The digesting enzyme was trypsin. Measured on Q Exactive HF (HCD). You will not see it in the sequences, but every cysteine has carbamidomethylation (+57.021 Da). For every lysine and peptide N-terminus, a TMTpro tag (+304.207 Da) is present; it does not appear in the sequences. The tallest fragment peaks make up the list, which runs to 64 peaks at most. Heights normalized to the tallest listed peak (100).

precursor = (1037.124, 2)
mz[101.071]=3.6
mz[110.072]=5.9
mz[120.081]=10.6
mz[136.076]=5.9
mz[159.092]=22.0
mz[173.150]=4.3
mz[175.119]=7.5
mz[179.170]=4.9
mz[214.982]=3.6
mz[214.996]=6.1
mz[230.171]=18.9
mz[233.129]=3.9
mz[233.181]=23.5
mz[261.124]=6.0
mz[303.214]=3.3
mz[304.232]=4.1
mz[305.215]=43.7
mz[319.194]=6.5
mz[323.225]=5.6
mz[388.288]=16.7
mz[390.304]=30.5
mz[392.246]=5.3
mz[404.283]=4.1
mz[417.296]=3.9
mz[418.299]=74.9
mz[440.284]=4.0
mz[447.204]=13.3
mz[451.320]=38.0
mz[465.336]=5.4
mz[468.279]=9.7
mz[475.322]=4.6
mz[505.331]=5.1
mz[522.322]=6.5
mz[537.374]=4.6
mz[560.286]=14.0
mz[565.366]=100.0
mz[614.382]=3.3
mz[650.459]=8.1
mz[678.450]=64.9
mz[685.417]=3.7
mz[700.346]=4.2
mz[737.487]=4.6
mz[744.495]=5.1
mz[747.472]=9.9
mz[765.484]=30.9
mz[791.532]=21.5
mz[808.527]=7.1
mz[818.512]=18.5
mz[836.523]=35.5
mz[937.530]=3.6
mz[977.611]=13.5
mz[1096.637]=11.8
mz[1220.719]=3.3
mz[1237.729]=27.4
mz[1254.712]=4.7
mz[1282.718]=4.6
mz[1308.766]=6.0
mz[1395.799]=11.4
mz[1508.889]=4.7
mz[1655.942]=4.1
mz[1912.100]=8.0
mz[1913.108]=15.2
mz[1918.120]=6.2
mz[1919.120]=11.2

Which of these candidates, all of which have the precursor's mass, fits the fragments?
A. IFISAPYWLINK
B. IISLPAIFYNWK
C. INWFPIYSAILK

Answer: A, IFISAPYWLINK.

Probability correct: 99%
Annotated peaks:
ion	m/z
F immonium	120.081
Y immonium	136.076
W immonium	159.092
internal PY-CO	233.129
internal PY	261.124
cleaved tag	305.215
a1	390.304
b1	418.299
internal PYW	447.204
y1	451.320
a2	537.374
internal PYWL	560.286
b2	565.366
a3	650.459
b3	678.450
a4	737.487
b4-H2O	747.472
b4	765.484
y4	791.532
a5	808.527
b5-H2O	818.512
b5	836.523
y5	977.611
b7	1096.637
y7	1237.729
b8	1282.718
y8	1308.766
b9	1395.799
b10	1508.889
y11	1655.942